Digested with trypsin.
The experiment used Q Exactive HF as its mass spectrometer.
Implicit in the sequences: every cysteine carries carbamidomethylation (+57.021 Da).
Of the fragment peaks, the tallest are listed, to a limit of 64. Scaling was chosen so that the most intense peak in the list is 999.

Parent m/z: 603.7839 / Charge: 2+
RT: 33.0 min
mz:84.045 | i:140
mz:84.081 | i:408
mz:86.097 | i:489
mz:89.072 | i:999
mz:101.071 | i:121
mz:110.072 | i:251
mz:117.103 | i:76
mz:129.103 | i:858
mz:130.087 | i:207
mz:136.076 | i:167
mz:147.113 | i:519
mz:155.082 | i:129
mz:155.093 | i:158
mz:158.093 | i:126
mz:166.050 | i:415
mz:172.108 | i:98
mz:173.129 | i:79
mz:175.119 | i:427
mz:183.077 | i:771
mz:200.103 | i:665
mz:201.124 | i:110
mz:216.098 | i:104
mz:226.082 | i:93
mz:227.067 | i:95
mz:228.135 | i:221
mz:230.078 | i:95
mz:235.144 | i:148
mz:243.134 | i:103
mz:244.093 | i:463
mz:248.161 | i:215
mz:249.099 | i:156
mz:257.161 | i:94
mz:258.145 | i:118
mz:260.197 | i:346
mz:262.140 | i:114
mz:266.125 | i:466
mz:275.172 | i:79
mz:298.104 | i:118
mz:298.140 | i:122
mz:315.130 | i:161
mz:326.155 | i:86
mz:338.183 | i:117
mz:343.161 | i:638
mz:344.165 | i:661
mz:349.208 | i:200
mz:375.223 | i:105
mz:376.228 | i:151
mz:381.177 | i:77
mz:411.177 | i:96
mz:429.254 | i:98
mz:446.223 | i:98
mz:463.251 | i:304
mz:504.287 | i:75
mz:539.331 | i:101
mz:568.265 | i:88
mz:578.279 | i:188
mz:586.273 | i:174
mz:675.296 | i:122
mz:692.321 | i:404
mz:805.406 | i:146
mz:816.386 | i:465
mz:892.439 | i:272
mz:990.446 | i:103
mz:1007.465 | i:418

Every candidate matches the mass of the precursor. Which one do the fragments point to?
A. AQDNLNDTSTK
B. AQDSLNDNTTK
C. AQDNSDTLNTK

B fits best. In terms of matched b and y ions, the counts are 7 for A, 12 for B and 7 for C.

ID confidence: 99%
Peaks accounted for: 147.113: y1, 248.161: y2, 349.208: y3, 463.251: y4, 578.279: y5, 692.321: y6, 805.406: y7, 892.439: y8, 1007.465: y9, 568.265: y10 2+, 200.103: b2, 315.130: b3, 129.103: y1-H2O, 130.087: y1-NH3, 446.223: y4-NH3, 675.296: y6-NH3, 990.446: y9-NH3, 183.077: b2-NH3, 298.104: b3-NH3, 172.108: a2, 343.161: internal LND, 84.045: imm Q-NH3, 84.081: imm K-NH3, 86.097: imm L/I, 101.071: imm Q